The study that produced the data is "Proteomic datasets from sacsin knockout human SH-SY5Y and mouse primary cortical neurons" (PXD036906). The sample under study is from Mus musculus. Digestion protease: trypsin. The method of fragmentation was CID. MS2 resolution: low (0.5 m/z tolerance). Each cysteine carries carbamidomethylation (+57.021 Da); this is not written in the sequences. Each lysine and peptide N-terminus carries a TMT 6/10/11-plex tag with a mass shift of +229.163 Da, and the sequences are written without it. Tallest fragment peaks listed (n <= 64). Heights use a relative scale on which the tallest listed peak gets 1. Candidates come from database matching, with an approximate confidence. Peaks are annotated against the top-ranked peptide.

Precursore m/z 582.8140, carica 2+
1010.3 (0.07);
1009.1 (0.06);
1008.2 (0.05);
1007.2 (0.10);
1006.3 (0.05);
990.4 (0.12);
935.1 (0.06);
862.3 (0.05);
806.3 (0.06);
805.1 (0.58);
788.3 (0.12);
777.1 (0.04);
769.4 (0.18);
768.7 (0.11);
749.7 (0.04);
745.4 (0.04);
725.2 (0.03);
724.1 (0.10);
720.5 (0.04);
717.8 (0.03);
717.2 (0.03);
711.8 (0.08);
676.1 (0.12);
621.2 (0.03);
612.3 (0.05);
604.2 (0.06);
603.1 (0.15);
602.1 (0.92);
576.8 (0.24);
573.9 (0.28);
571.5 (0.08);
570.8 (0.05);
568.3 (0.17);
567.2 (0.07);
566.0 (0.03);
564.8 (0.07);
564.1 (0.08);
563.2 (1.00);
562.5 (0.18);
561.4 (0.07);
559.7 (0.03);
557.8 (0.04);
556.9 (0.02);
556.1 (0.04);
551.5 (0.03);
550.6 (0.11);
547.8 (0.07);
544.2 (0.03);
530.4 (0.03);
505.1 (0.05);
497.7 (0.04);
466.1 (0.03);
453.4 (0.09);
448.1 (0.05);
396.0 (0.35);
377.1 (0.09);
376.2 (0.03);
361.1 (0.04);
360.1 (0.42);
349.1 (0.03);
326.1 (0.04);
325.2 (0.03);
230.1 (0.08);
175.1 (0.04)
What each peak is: 175.1 [y1]; 360.1 [y3]; 602.1 [y5]; 717.2 [y6]; 788.3 [y7]; 377.1 [b1]; 448.1 [b2]; 563.2 [b3]; 676.1 [b4]; 805.1 [b5]; 862.3 [b6]; 990.4 [b7]; 349.1 [a1]; 573.9 [parent-H2O++]; 361.1 [y3 isotope]; 564.1 [b3 isotope]; 603.1 [y5 isotope]; 806.3 [b5 isotope]
Assignment: FADLEGQR
Match confidence: near certain, 99%
Mods: only the fixed ones
Theoretical neutral mass: 1163.6138 Da
Explained intensity: 56%
From protein: Neuron-specific vesicular protein calcyon (Caly, Q9DCA7)
Residues: 65-72
Taxon: Mus musculus
Neutral mass: 1163.613 Da